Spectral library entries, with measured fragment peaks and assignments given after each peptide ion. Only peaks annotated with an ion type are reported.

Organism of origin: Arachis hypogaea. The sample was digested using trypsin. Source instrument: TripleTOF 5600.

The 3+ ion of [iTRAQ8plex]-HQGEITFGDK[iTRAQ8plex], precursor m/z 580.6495
110.071 65 immonium H
414.273 27 a1
435.241 11 b5++
442.274 85 b1
451.324 54 y1
476.758 20 b6-H2O++
566.342 18 y2
570.333 23 b2
623.368 42 y3
627.354 42 b3
728.406 13 a4
756.397 100 b4
841.491 8 a5
869.483 15 b5
871.495 13 y5
Match confidence: strong, 90%

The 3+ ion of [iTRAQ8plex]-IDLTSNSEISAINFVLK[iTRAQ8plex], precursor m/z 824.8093
305.213 26 whole tag
330.170 14 int(DLT)
331.126 11 int(NSE)
390.307 12 a1
418.299 33 b1
451.317 100 y1
533.320 35 b2
564.410 50 y2
646.422 23 b3
663.463 23 y3
729.449 14 b4-H2O
810.545 12 y4
948.545 19 b6
1017.552 10 b7-H2O
1035.565 10 b7
1037.672 12 y6
1146.599 12 b8-H2O
1164.611 37 b8
1277.695 12 b9
1346.709 15 b10-H2O
Match confidence: very strong, 99%

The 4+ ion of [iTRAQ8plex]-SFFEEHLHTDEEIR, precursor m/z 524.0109
102.055 26 immonium E
110.072 100 immonium H
175.120 55 y1
288.206 51 y2
392.245 88 b1
511.320 26 a2
521.296 14 b2-H2O
539.309 29 b2
546.296 38 y4
661.321 17 y5
762.357 24 y6
881.416 17 y7-H2O
899.426 51 y7
1554.692 19 y12
Match confidence: very strong, 99%

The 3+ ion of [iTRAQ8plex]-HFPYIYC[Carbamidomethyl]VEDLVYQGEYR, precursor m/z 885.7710
110.073 29 immonium H
136.076 95 immonium Y
175.122 43 y1
338.183 36 y2
414.275 40 a1
425.236 63 b4++
442.277 100 b1
524.239 26 y4
561.348 44 a2
563.314 16 b6++
589.341 95 b2
634.303 14 y5-H2O
635.275 17 y5-NH3
652.294 17 y5
686.399 30 b3
814.888 19 b10++
815.363 61 y6
821.463 54 a4
849.450 41 b4
914.428 21 y7
934.548 21 a5
962.539 43 b5
1027.514 18 y8
1142.565 14 y9
1271.584 16 y10
1285.656 16 b7
Match confidence: very strong, 99%